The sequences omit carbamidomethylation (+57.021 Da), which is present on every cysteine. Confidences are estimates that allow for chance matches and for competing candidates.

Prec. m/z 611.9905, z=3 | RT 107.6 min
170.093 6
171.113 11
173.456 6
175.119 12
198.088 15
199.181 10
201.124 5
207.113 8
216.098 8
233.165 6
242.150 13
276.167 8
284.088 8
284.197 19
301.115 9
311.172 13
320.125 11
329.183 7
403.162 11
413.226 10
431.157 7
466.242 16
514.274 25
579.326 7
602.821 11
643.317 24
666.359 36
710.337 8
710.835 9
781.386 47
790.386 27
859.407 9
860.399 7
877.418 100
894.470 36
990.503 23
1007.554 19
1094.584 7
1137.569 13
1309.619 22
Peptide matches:
- LGILQGDFISFETHTR: 99%
Modifications: none
Elemental formula: C83H128N22O25
Calculated monoisotopic mass: 1832.9421 Da
Precursor mass error: +4.1 ppm
Matched intensity: 56%
Bonds covered: 12 of 15
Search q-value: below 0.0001
Protein match: M42 glutamyl aminopeptidase (yhfE, D5RA41)
Species: Fusobacterium nucleatum
Observed mass: 1832.950 Da
Order not shown by the fragments: L1-G2, L4-Q5, G6-D7
Peak annotations: {"171.113": "b2", "175.119": "y1", "201.124": "int(IS)", "242.150": "int(LQ)", "276.167": "y2", "284.197": "b3", "301.115": "int(QGD)", "320.125": "int(GDF)", "413.226": "y3", "514.274": "y4", "643.317": "y5", "710.337": "y12-H2O(2+)", "710.835": "y12-NH3(2+)", "790.386": "y6", "859.407": "y7-H2O", "860.399": "y7-NH3", "877.418": "y7", "990.503": "y8", "1137.569": "y9", "1309.619": "y11"}

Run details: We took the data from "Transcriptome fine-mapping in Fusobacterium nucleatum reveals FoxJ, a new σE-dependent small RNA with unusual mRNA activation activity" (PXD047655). Sample source (organism): Fusobacterium nucleatum subsp. nucleatum ATCC 23726. Sample details: strain: ATCC 23726; material: cells; genome: NZ_CP028109.1. Digestion enzyme: trypsin. The instrument was Orbitrap Fusion, and the fragmentation method was HCD.